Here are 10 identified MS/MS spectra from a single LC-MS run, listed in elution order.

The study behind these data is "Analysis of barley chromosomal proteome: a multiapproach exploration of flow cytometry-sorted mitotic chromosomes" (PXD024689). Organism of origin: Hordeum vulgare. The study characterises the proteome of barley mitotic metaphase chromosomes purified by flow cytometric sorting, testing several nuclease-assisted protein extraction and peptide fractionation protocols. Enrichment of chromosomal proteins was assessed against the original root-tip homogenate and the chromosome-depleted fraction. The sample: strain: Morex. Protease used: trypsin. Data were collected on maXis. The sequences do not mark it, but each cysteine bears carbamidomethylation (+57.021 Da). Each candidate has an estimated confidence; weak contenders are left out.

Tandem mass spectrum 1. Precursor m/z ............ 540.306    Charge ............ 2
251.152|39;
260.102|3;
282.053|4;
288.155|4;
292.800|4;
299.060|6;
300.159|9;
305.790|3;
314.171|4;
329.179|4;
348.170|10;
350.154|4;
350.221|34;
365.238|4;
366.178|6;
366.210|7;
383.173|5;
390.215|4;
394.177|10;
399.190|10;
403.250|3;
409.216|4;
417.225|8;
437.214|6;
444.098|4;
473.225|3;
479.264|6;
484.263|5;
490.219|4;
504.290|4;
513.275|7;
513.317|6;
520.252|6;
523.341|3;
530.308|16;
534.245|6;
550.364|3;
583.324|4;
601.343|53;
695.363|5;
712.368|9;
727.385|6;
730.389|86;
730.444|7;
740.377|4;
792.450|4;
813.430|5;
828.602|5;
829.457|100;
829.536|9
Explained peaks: 417.23 y3+ +QNR, 530.31 y4+ +L, 601.34 y5+ +A, 730.39 y6+ +E, 829.46 y7+ +V, 251.15 b2+ +LH, 350.22 b3+ +V, 479.26 b4+ +E, 300.16 internal VEA, 314.17 internal EAL, 348.17 internal HVE-H2O, 366.18 internal HVE, 437.21 internal HVEA
Leading candidate: LHVEALQNR (99%)
Chemical formula: C46H78N16O14
Theoretical neutral mass: 1078.5883 Da
Observed mass: 1078.597 Da

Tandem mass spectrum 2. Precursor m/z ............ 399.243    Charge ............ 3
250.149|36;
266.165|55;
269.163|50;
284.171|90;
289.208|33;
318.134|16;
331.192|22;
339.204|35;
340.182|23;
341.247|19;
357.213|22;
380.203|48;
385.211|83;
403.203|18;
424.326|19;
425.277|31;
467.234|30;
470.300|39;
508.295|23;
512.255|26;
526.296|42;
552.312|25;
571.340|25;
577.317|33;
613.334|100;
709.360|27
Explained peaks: 284.17 y2+ +HK, 526.30 y4+ +EL, 613.33 y5+ +S, 470.30 b4+, 508.30 y4-H2O+, 339.20 internal KVE-H2O, 357.21 internal KVE
Leading candidate: LKVEISELHK (90%)
Chemical formula: C54H94N14O16
Theoretical neutral mass: 1194.6972 Da
Observed mass: 1194.707 Da

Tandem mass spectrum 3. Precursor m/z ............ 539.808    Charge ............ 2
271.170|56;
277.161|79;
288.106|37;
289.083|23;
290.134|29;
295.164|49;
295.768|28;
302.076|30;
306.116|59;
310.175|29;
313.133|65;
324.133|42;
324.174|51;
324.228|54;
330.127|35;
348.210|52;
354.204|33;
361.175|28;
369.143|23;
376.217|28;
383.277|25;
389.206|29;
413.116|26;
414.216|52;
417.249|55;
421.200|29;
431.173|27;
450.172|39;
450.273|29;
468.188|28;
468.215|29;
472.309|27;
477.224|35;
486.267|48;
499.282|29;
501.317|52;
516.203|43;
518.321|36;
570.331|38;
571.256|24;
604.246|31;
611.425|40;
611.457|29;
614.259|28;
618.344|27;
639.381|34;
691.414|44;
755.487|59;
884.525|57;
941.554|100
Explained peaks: 611.43 y5+, 755.49 y7+ +GS, 884.53 y8+ +E, 941.55 y9+ +G, 324.13 b3+ +HGE, 468.19 b5+ +GS, 383.28 y3-H2O+, 306.12 b3-H2O+, 450.17 b5-H2O+, 324.23 internal PLL
Leading candidate: HGEGSPLLLR (90%)
Chemical formula: C47H79N15O14
Theoretical neutral mass: 1077.5931 Da
Observed mass: 1077.601 Da

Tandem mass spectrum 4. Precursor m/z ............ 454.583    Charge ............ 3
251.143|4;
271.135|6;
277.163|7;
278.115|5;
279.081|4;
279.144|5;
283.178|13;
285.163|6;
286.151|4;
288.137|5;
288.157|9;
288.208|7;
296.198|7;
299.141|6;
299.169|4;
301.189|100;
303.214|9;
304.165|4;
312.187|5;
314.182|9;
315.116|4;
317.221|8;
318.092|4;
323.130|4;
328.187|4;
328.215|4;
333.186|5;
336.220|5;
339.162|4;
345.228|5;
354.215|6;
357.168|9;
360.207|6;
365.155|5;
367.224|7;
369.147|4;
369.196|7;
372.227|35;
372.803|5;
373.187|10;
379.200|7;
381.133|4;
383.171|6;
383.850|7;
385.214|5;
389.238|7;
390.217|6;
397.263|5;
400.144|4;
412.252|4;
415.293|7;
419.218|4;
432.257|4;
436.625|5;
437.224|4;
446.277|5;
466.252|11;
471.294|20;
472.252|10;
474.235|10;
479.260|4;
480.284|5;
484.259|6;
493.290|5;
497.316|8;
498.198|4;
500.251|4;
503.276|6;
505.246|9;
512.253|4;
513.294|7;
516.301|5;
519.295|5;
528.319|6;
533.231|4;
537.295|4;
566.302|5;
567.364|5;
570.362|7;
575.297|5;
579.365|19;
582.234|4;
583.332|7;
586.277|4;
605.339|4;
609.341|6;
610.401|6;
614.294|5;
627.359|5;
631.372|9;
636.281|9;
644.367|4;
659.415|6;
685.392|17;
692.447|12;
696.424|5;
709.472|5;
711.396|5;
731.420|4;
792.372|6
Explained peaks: 301.19 y3+ +PGK, 372.23 y4+ +A, 471.29 y5+ +V, 570.36 y6+ +V, 685.39 y7+ +D, 288.14 b3+ +GVM, 792.37 b7+, 283.18 y3-H2O+, 354.22 y4-H2O+, 437.22 b8-H2O++, 390.22 internal FNK, 505.25 internal FNKD
Leading candidate: GVMFNKDVVAPGK (99%)
Chemical formula: C61H100N16O17S
Theoretical neutral mass: 1360.7173 Da
Observed mass: 1360.727 Da

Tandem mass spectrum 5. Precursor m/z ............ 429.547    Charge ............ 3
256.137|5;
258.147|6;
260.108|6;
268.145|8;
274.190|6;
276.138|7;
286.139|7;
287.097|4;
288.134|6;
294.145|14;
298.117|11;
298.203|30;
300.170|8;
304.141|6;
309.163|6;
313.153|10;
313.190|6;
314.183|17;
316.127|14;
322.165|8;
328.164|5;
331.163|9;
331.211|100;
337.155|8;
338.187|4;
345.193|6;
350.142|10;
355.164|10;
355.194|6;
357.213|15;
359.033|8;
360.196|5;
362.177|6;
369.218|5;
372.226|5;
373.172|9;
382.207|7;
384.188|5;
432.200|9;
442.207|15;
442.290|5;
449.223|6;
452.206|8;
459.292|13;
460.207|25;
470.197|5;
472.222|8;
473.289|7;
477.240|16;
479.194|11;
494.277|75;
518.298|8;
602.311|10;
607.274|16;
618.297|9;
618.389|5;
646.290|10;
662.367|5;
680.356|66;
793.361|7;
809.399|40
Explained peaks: 331.21 y3+ +VGR, 494.28 y4+ +Y, 680.36 y5+ +W, 809.40 y6+ +E, 350.14 b3+ +FSD, 607.27 b5+ +KE, 304.14 b5++, 793.36 b6+ +W, 314.18 y3-NH3+, 470.20 b7-NH3++, 258.15 internal KE, 313.15 internal SDK-H2O, 331.16 internal SDK, 355.16 internal DKE-H2O, 373.17 internal DKE, 449.22 internal WYV, 460.21 internal SDKE, 479.19 internal EWY
Leading candidate: FSDKEWYVGR (90%)
Chemical formula: C60H83N15O17
Theoretical neutral mass: 1285.6091 Da
Observed mass: 1285.619 Da

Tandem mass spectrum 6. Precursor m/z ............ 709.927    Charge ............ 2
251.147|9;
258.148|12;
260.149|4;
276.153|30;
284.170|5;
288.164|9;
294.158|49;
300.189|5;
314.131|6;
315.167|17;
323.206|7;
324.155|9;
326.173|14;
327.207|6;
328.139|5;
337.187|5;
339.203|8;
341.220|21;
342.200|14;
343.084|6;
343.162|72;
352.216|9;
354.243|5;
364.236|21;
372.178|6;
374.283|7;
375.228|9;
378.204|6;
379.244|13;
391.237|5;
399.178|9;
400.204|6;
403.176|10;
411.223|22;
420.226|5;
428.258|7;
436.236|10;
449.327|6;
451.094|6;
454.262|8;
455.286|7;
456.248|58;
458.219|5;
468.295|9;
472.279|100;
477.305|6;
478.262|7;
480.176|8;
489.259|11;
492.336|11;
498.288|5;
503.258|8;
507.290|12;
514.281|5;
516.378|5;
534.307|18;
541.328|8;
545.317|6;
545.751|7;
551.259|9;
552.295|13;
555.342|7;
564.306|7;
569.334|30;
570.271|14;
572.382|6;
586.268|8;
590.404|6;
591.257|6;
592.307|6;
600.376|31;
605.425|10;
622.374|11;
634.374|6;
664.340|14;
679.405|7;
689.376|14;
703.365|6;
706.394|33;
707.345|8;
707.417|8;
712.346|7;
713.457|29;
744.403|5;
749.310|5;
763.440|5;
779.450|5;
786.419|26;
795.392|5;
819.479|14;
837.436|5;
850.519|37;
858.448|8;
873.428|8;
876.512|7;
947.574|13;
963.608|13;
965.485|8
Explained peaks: 276.15 y2+ +EK, 375.23 y3+ +V, 472.28 y4+ +P, 600.38 y5+ +K, 713.46 y6+ +L, 850.52 y7+ +H, 963.61 y8+ +L, 343.16 b3+ +DNL, 456.25 b4+ +L, 569.33 b5+ +L, 706.39 b6+ +H, 819.48 b7+ +L, 947.57 b8+ +K, 258.15 y2-H2O+, 689.38 b6-NH3+, 315.17 a3+, 326.17 internal PVE, 341.22 internal NLL, 364.24 internal LLH, 492.34 internal LHLK
Leading candidate: DNLLLHLKPVEK (99%)
Chemical formula: C65H111N17O18
Theoretical neutral mass: 1417.8293 Da
Observed mass: 1417.839 Da

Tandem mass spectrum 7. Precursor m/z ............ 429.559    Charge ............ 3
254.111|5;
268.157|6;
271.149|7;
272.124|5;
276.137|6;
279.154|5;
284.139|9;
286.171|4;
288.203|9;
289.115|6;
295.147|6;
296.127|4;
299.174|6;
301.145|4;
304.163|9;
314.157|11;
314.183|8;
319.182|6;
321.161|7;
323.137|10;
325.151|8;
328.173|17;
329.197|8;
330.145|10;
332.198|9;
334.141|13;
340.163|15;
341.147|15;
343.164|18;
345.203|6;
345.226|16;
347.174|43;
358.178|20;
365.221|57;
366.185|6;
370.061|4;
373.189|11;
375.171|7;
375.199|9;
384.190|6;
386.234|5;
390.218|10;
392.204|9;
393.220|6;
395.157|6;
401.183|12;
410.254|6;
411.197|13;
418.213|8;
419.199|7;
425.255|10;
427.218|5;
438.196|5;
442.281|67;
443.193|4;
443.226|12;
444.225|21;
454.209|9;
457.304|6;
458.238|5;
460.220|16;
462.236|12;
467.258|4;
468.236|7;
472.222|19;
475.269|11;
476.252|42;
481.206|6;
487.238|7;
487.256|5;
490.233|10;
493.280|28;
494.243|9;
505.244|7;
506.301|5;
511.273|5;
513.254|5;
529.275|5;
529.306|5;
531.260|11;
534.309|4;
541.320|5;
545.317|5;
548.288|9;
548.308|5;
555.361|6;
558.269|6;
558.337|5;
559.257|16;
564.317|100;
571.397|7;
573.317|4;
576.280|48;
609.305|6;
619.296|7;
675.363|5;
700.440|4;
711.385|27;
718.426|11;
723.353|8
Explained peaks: 365.22 y3+ +FAK, 493.28 y4+ +Q, 564.32 y5+ +A, 711.39 y6+ +F, 358.18 b3+ +NKD, 576.28 b5+ +AF, 723.35 b6+ +F, 475.27 y4-H2O+, 476.25 y4-NH3+, 340.16 b3-H2O+, 341.15 b3-NH3+, 411.20 b4-H2O+, 558.27 b5-H2O+, 559.26 b5-NH3+, 548.29 a5+, 334.14 internal DAF, 347.17 internal FAQ, 366.19 internal AFF, 418.21 internal AQFA, 462.24 internal KDAF, 494.24 internal FFAQ
Leading candidate: NKDAFFAQFAK (99%)
Chemical formula: C61H87N15O16
Theoretical neutral mass: 1285.6455 Da
Observed mass: 1285.655 Da

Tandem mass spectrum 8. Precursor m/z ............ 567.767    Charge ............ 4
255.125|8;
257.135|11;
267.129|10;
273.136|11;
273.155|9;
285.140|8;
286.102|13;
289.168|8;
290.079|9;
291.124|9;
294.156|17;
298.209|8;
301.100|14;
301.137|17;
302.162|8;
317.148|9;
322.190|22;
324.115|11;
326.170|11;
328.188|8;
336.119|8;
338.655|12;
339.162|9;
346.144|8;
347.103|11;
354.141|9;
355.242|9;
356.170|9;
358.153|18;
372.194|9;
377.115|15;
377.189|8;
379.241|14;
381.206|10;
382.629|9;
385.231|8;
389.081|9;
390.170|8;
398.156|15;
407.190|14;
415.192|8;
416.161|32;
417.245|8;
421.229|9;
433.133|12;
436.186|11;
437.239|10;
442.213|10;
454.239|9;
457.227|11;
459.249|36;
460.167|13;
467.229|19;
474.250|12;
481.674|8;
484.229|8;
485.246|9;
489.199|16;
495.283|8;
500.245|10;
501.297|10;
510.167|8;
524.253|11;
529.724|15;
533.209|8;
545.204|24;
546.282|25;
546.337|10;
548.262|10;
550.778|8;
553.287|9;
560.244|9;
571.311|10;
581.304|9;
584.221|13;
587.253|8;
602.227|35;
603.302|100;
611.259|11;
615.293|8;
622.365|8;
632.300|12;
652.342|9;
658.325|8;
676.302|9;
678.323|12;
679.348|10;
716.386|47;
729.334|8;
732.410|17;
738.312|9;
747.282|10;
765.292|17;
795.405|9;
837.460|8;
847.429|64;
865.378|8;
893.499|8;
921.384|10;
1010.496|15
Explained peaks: 322.19 y2+ +FR, 459.25 y3+ +H, 546.28 y4+ +S, 603.30 y5+ +G, 716.39 y6+ +L, 847.43 y7+ +M, 1010.50 y8+ +Y, 294.16 internal VGH, 347.10 internal CEG, 358.15 internal GHY, 377.12 internal SCE, 416.16 internal PASC, 510.17 internal CEGY, 545.20 internal PASCE, 602.23 internal PASCEG
Leading candidate: TVPASCEGYVGHYMLGSHFR (90%)
Chemical formula: C100H146N28O29S2
Theoretical neutral mass: 2267.0252 Da
Observed mass: 2267.039 Da

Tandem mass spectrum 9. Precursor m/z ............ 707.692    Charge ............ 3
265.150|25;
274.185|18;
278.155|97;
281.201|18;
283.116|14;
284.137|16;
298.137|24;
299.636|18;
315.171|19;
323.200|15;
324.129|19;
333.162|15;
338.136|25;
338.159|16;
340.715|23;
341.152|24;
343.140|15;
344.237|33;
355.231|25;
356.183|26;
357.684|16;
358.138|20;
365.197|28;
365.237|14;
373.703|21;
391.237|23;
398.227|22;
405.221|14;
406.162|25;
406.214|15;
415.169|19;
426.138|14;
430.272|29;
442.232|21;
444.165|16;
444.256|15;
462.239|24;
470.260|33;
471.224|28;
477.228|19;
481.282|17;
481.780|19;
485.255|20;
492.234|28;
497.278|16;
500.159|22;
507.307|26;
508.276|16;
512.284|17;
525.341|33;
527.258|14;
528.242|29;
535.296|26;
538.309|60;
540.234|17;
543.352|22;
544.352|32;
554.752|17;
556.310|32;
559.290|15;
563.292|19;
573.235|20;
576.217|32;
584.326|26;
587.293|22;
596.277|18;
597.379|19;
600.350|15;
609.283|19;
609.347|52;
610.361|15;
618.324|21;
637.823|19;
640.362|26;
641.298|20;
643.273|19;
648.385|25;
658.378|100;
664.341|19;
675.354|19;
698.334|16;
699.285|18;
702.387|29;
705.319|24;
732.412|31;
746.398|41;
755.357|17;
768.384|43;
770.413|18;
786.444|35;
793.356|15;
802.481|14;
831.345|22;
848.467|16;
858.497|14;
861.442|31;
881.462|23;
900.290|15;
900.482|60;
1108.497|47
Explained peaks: 278.16 y2+ +MK, 391.24 y3+ +L, 538.31 y4+ +F, 609.35 y5+ +A, 746.40 y6+ +H, 373.70 y6++, 861.44 y7+ +D, 1108.50 y9+ +SC, 554.75 y9++, 430.27 b4+, 543.35 b5+ +I, 658.38 b6+ +D, 786.44 b7+ +Q, 900.48 b8+ +N, 365.20 y6-NH3++, 525.34 b5-H2O+, 640.36 b6-H2O+, 442.23 b8-NH3++, 324.13 internal DHA, 358.14 internal DQN, 471.22 internal IDQN, 500.16 internal SCDH
Leading candidate: KLTSIDQNISCDHAFLMK (99%)
Chemical formula: C91H149N25O29S2
Theoretical neutral mass: 2120.0394 Da
Observed mass: 2120.054 Da

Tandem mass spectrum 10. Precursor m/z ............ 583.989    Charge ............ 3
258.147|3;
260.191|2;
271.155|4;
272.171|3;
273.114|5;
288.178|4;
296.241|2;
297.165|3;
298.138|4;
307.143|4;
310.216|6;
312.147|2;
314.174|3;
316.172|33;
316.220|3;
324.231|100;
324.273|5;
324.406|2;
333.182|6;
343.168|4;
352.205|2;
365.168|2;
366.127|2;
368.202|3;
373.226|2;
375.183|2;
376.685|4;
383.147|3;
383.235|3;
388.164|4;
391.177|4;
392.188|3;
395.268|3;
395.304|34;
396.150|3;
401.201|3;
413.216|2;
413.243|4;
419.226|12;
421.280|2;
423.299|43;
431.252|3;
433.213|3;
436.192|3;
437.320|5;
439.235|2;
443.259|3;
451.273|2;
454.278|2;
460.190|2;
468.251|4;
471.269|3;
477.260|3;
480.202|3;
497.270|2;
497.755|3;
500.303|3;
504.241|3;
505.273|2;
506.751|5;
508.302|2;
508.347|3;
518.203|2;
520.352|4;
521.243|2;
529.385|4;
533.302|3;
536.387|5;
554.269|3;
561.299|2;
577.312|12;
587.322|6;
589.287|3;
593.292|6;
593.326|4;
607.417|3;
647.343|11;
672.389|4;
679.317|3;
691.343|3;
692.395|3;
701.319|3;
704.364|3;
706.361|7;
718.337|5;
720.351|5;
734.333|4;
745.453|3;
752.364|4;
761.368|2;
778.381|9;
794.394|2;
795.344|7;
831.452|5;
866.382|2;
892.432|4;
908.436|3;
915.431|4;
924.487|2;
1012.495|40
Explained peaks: 333.18 y3+ +DAK, 533.30 y5+ +LS, 647.34 y6+ +N, 778.38 y7+ +M, 915.43 y8+ +H, 1012.50 y9+ +P, 506.75 y9++, 316.17 b3+ +MAI, 413.22 b4+ +P, 258.15 y5-H2O++, 761.37 y7-NH3+, 497.76 y9-H2O++, 508.30 b5-H2O+, 288.18 a3+, 310.22 internal LVP, 324.23 internal IPL, 395.27 internal AIPL, 423.30 internal PLLV, 480.20 internal PHMN, 520.35 internal PLLVP, 593.29 internal PHMNL
Leading candidate: MAIPLLVPHMNLSDAK (99%)
Chemical formula: C78H132N20O21S2
Theoretical neutral mass: 1748.9317 Da
Observed mass: 1748.945 Da